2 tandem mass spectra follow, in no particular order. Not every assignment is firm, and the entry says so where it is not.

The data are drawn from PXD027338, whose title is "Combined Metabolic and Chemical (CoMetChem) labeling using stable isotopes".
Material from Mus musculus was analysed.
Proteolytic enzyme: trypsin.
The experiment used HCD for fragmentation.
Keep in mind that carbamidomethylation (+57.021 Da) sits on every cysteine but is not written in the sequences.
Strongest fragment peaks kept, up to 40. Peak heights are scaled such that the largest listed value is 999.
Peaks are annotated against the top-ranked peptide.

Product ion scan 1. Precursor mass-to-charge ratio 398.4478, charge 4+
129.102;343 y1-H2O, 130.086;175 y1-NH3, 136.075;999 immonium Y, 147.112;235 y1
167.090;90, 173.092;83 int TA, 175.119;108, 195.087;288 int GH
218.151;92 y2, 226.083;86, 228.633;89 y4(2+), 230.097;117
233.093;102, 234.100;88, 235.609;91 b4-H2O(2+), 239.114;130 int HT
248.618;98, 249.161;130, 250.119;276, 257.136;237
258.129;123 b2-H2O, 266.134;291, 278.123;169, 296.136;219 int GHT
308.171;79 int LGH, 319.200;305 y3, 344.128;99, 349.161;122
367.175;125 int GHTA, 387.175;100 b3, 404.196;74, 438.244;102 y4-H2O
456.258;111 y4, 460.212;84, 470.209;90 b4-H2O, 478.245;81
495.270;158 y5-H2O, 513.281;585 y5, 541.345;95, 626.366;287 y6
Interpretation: M[Oxidation]KE[Dehydrated]TAENYLGHTAK (uncertain, 45%) / M[Oxidation]KET[Dehydrated]AENYLGHTAK (outside chance, 30%) / anything else (outside chance, 25%)

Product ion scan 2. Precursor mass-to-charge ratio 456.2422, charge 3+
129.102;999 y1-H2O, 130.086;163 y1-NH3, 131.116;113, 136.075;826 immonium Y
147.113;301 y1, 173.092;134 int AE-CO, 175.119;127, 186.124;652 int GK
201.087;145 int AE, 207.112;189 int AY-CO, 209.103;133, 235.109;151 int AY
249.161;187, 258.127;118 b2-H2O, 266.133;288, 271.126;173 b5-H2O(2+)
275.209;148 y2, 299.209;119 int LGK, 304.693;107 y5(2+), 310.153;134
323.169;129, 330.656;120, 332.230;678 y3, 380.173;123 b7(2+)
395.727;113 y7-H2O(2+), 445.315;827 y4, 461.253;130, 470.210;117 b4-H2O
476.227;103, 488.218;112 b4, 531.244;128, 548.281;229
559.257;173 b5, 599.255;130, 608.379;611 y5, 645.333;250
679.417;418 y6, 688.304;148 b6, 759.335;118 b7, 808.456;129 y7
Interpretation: M[Oxidation]KET[Dehydrated]AEAYLGKK (uncertain, 50%) / M[Oxidation]KE[Dehydrated]TAEAYLGKK (uncertain, 40%)